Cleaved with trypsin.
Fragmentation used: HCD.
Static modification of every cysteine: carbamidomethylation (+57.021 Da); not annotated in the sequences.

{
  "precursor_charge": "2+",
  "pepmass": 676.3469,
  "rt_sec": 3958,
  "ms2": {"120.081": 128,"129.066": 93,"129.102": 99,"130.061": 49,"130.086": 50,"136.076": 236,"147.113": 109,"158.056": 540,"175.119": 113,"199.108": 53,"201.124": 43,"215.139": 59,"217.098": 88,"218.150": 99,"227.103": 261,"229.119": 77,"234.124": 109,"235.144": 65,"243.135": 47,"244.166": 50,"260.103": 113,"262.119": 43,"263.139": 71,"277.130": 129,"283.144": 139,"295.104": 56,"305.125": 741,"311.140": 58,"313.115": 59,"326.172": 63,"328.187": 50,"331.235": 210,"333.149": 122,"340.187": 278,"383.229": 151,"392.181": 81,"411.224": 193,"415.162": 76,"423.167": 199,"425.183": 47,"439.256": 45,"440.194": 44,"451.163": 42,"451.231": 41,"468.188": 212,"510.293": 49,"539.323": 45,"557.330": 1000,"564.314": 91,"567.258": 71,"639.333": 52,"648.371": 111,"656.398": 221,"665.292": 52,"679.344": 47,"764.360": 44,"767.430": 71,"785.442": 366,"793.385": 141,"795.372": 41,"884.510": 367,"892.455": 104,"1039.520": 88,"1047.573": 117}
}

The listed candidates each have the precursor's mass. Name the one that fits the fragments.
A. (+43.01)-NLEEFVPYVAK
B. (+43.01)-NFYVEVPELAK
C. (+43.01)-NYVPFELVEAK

Select B ((+43.01)-NFYVEVPELAK). Ion types: b and y; matched: 3 for A, 13 for B and 3 for C.

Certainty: very strong
Explained peaks: {"147.11": "y1", "218.15": "y2", "331.24": "y3", "557.33": "y5", "656.40": "y6", "785.44": "y7", "884.51": "y8", "1047.57": "y9", "158.06": "b1", "305.13": "b2", "468.19": "b3", "567.26": "b4", "795.37": "b6", "129.10": "y1-H2O", "130.09": "y1-NH3", "201.12": "y2-NH3", "539.32": "y5-H2O", "767.43": "y7-H2O", "451.16": "b3-NH3", "130.06": "a1", "277.13": "a2", "440.19": "a3", "199.11": "internal PE-CO", "215.14": "internal EL-CO", "227.10": "internal PE", "229.12": "internal VE", "235.14": "internal YV-CO", "243.14": "internal EL", "263.14": "internal YV", "283.14": "internal FY-CO", "311.14": "internal FY", "326.17": "internal EVP", "328.19": "internal VEV", "340.19": "internal PEL", "392.18": "internal YVE", "411.22": "internal PELA", "439.26": "internal VPEL", "120.08": "imm. F", "136.08": "imm. Y"}